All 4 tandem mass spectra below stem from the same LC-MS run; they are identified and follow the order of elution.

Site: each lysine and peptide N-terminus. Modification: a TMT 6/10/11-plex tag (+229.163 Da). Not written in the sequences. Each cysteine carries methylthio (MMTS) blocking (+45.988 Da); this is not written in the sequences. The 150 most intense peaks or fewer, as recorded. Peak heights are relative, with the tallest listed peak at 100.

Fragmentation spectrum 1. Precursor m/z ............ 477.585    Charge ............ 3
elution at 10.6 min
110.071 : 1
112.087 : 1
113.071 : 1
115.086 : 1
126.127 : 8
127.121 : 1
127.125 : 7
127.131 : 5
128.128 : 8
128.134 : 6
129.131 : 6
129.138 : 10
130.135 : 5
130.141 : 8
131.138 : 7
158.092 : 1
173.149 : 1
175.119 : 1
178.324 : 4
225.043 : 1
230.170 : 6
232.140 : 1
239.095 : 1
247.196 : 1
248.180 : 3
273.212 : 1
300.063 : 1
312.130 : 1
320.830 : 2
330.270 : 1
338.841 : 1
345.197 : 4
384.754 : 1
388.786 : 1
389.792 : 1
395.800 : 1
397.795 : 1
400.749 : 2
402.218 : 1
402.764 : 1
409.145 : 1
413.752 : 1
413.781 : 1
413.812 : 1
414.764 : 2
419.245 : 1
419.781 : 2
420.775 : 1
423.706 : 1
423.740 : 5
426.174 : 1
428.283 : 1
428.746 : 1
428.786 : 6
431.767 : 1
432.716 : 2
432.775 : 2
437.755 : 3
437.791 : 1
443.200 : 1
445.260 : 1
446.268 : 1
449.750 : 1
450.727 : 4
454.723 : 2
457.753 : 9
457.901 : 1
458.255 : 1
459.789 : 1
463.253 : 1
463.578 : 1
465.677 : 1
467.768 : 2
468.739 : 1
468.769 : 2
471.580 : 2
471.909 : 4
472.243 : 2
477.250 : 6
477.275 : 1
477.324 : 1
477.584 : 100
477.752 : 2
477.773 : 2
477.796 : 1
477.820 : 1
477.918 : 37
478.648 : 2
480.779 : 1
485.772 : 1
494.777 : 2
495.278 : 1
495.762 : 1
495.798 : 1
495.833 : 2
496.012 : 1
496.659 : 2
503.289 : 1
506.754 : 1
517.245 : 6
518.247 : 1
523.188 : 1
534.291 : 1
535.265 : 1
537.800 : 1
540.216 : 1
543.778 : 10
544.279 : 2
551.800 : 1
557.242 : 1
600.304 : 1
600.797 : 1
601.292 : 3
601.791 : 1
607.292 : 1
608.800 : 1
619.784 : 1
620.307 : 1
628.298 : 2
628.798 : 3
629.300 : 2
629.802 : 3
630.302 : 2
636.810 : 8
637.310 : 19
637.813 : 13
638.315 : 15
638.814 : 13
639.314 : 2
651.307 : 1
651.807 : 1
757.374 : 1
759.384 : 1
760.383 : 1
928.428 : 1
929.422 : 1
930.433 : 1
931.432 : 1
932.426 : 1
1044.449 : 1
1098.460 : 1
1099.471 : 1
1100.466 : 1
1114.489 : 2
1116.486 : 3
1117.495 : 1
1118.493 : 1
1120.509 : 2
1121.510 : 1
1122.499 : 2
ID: DGDKNND[Dehydrated]GR
Match confidence: fairly confident, 90%
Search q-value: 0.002
Peaks accounted for: 112.087: immonium R-NH3; 126.127: tag reporter; 127.121: tag reporter; 127.125: tag reporter; 127.131: tag reporter; 128.128: tag reporter; 128.134: tag reporter; 129.131: tag reporter; 129.138: tag reporter; 130.135: tag reporter; 130.141: tag reporter; 131.138: tag reporter; 158.092: y1-NH3; 175.119: y1; 230.170: cleaved tag; 232.140: y2; 312.130: y3-NH3; 345.197: b1; 402.218: b2; 426.174: y4-NH3; 428.746: b4-H2O 2+; 437.755: b4 2+; 443.200: y4; 457.753: y6 2+; 458.255: y6 2+ iso1; 471.580: p-H2O 3+; 471.909: p-NH3 3+; 472.243: p-NH3 3+ iso1; 477.584: p 3+; 485.772: b5-H2O 2+; 494.777: b5 2+; 495.278: b5 2+ iso1; 506.754: y7-NH3 2+; 517.245: b3; 518.247: b3 iso1; 535.265: y8-NH3 2+; 540.216: y5-NH3; 543.778: y8 2+; 544.279: y8 2+ iso1; 551.800: b6 2+; 557.242: y5; 600.304: b7 2+; 620.307: b8-NH3 2+

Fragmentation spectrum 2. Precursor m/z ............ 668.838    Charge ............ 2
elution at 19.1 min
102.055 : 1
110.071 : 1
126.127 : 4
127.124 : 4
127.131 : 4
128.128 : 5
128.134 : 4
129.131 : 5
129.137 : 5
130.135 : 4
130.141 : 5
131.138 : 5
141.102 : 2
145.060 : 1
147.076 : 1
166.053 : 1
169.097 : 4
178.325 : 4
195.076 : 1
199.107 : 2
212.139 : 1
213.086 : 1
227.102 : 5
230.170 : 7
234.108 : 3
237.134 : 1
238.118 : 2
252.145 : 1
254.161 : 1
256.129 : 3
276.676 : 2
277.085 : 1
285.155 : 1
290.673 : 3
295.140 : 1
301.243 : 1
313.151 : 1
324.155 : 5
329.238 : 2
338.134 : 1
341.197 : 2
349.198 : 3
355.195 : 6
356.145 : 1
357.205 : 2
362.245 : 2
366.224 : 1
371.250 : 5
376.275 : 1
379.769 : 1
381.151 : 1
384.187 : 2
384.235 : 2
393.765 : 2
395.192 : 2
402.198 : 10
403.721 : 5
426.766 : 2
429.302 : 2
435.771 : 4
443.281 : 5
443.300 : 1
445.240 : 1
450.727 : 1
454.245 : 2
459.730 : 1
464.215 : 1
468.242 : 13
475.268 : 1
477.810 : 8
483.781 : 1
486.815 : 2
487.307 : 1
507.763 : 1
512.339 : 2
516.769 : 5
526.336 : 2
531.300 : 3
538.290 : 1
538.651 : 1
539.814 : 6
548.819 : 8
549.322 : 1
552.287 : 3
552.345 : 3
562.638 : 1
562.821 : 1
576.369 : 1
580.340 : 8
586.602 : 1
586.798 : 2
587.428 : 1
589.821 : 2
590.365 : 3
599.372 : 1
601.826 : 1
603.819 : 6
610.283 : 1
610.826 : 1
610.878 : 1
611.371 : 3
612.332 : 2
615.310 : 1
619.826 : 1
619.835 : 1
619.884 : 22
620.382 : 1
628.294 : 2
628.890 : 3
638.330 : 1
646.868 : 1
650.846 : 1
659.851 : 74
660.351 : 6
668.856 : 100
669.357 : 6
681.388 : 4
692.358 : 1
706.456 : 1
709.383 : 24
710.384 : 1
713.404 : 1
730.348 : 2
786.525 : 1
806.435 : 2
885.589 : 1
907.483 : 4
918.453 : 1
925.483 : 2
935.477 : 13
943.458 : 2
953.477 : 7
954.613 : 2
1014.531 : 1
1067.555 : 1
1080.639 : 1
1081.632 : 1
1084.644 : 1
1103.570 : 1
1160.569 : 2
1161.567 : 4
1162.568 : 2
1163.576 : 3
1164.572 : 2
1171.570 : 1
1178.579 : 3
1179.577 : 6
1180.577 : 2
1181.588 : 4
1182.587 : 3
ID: VNHEPEPASGA
Match confidence: confident, 99%
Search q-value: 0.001
Peaks accounted for: 102.055: immonium E; 110.071: immonium H; 126.127: tag reporter; 127.124: tag reporter; 127.131: tag reporter; 128.128: tag reporter; 128.134: tag reporter; 129.131: tag reporter; 129.137: tag reporter; 130.135: tag reporter; 130.141: tag reporter; 131.138: tag reporter; 147.076: y2; 230.170: cleaved tag; 234.108: y3; 238.118: internal PAS-H2O; 256.129: internal PAS; 301.243: a1; 313.151: internal PASG; 324.155: internal PEP; 329.238: b1; 338.134: internal EPE-H2O; 356.145: internal EPE; 381.151: internal NHE; 384.187: y5-H2O; 395.192: internal PEPA; 402.198: y5; 403.721: b5 2+; 443.281: b2; 459.730: b6-NH3 2+; 468.242: b6 2+; 507.763: b7-H2O 2+; 516.769: b7 2+; 552.287: b8 2+; 552.345: a3; 580.340: b3; 586.798: b9-H2O 2+; 610.283: y7-H2O; 615.310: b10-H2O 2+; 628.294: y7; 681.388: a4; 692.358: b4-NH3; 709.383: b4; 710.384: b4 iso1; 806.435: b5; 907.483: a6; 918.453: b6-NH3; 935.477: b6; 1103.570: b8

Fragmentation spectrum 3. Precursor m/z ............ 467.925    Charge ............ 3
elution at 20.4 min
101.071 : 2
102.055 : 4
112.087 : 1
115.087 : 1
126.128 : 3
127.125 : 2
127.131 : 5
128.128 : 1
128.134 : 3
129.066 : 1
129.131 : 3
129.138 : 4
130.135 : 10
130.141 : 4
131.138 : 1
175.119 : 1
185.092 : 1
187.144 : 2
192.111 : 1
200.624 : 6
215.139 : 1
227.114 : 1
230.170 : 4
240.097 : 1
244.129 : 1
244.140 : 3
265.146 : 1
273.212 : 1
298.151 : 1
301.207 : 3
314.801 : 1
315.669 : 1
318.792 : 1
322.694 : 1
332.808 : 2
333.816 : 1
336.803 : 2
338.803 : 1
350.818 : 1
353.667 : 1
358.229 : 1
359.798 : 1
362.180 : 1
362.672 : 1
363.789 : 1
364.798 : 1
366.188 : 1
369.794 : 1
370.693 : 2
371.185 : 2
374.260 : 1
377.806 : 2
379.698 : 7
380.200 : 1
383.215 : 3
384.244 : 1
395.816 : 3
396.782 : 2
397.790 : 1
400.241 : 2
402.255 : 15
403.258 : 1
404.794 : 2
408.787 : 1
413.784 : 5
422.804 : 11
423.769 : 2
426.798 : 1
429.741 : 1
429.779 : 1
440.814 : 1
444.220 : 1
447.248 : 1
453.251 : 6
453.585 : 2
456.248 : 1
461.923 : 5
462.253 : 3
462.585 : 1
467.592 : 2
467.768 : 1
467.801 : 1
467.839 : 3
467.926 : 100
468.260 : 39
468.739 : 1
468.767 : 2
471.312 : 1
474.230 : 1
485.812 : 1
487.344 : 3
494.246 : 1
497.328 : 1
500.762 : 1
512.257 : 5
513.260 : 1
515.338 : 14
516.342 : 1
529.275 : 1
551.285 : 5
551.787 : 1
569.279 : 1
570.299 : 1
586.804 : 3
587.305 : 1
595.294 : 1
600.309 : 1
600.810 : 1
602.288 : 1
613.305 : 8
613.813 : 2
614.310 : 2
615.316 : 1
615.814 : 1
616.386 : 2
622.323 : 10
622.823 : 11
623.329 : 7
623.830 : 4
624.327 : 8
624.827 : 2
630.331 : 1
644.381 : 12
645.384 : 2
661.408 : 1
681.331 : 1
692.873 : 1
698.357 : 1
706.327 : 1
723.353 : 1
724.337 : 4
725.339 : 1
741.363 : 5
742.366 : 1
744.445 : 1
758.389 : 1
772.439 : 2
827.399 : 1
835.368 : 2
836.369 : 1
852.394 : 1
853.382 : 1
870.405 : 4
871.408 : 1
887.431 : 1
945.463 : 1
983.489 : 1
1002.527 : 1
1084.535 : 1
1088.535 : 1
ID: ATLEQTERS[Dehydrated]R
Match confidence: fairly confident, 90%
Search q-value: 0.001
Peaks accounted for: 101.071: immonium Q; 102.055: immonium E; 112.087: immonium R-NH3; 126.128: tag reporter; 127.125: tag reporter; 127.131: tag reporter; 128.128: tag reporter; 128.134: tag reporter; 129.131: tag reporter; 129.138: tag reporter; 130.135: tag reporter; 130.141: tag reporter; 131.138: tag reporter; 175.119: y1; 187.144: internal TL-CO; 192.111: y3-NH3 2+; 200.624: y3 2+; 215.139: internal TL; 227.114: y2-NH3; 230.170: cleaved tag; 244.140: y2; 265.146: y4 2+; 273.212: a1; 301.207: b1; 315.669: y5 2+; 370.693: y6-H2O 2+; 371.185: y6-NH3 2+; 374.260: a2; 379.698: y6 2+; 380.200: y6 2+ iso1; 383.215: y3-NH3; 384.244: b2-H2O; 400.241: y3; 402.255: b2; 403.258: b2 iso1; 444.220: y7 2+; 461.923: p-H2O 3+; 462.253: p-H2O 3+ iso1; 462.585: p-H2O 3+ iso2; 467.926: p 3+; 468.260: p 3+ iso1; 487.344: a3; 497.328: b3-H2O; 500.762: y8 2+; 512.257: y4-NH3; 513.260: y4-NH3 iso1; 515.338: b3; 516.342: b3 iso1; 551.285: y9 2+; 551.787: y9 2+ iso1; 613.305: y5-NH3; 614.310: y5-NH3 iso1; 615.316: y5-NH3 iso2; 616.386: a4; 630.331: y5; 644.381: b4; 645.384: b4 iso1; 741.363: y6-NH3; 742.366: y6-NH3 iso1; 744.445: a5; 758.389: y6; 772.439: b5; 870.405: y7-NH3; 871.408: y7-NH3 iso1; 887.431: y7; 983.489: y8-NH3; 1002.527: b7; 1084.535: y9-NH3

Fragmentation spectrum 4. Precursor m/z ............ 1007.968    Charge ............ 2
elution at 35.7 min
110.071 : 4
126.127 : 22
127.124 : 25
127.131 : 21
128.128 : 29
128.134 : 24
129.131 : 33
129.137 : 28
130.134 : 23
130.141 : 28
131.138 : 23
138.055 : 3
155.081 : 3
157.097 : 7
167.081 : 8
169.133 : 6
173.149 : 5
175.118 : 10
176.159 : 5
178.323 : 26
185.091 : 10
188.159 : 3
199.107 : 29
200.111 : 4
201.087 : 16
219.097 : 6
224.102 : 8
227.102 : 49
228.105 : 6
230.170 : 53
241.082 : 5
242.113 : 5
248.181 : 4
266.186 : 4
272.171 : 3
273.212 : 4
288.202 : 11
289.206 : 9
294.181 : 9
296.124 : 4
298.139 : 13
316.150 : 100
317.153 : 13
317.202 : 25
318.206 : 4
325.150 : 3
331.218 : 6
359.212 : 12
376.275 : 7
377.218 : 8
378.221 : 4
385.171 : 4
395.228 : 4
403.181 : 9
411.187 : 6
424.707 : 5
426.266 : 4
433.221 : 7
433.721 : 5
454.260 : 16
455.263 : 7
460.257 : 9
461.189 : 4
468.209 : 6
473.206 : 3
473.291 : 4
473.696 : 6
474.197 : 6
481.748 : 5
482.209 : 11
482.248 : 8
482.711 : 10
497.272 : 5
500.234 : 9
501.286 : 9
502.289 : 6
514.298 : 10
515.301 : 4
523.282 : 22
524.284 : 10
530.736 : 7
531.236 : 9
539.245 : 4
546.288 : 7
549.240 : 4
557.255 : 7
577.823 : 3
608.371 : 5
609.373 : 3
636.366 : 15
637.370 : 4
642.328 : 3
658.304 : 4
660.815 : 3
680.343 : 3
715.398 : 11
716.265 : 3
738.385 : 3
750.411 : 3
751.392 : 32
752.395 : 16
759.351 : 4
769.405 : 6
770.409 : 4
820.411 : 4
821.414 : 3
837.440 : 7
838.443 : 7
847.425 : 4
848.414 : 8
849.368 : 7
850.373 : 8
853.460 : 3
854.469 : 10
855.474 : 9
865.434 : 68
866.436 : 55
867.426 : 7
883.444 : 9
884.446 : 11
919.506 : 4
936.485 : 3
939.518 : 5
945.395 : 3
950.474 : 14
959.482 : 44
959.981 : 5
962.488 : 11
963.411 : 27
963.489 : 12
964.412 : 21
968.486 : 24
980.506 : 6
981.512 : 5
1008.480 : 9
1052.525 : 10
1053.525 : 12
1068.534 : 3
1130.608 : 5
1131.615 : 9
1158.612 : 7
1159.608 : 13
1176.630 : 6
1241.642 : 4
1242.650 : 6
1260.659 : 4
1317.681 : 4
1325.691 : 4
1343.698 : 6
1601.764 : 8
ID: SHS[Phospho]LDNPPVTTGPSPEA
Match confidence: confident, 99%
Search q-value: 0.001
Peaks accounted for: 110.071: immonium H; 126.127: tag reporter; 127.124: tag reporter; 127.131: tag reporter; 128.128: tag reporter; 128.134: tag reporter; 129.131: tag reporter; 129.137: tag reporter; 130.134: tag reporter; 130.141: tag reporter; 131.138: tag reporter; 201.087: y2-H2O; 219.097: y2; 224.102: internal GPS-H2O; 230.170: cleaved tag; 242.113: internal GPS; 294.181: internal PPV; 298.139: y3-H2O; 316.150: y3; 317.153: y3 iso1; 317.202: b1; 318.206: b1 iso1; 385.171: y4-H2O; 395.228: internal PPVT; 403.181: y4; 411.187: internal PSPE; 426.266: a2; 454.260: b2; 455.263: b2 iso1; 500.234: y5; 523.282: b3-H3PO4; 524.284: b3-H3PO4 iso1; 539.245: y6-H2O; 557.255: y6; 636.366: b4-H3PO4; 637.370: b4-H3PO4 iso1; 658.304: y7; 751.392: b5-H3PO4; 752.395: b5-H3PO4 iso1; 759.351: y8; 849.368: b5; 865.434: b6-H3PO4; 866.436: b6-H3PO4 iso1; 945.395: b6-H2O; 962.488: b7-H3PO4; 963.411: b6; 963.489: b7-H3PO4 iso1; 964.412: b6 iso1; 1052.525: y11; 1053.525: y11 iso1; 1158.612: b9-H3PO4

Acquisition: Sample: Mus musculus. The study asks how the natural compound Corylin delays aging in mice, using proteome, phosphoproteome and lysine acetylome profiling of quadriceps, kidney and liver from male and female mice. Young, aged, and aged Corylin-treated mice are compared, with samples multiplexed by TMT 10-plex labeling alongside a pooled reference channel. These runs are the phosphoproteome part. Sample conditions: strain: C57BL/6J; material: quadriceps muscle; extract: TiO2 phosphopeptide enrichment (acetyl-lysine flow-through); sex: female; mixed groups: young, aged, aged + Corylin, pooled reference. Digest: trypsin. The spectra were recorded on Orbitrap Fusion Lumos.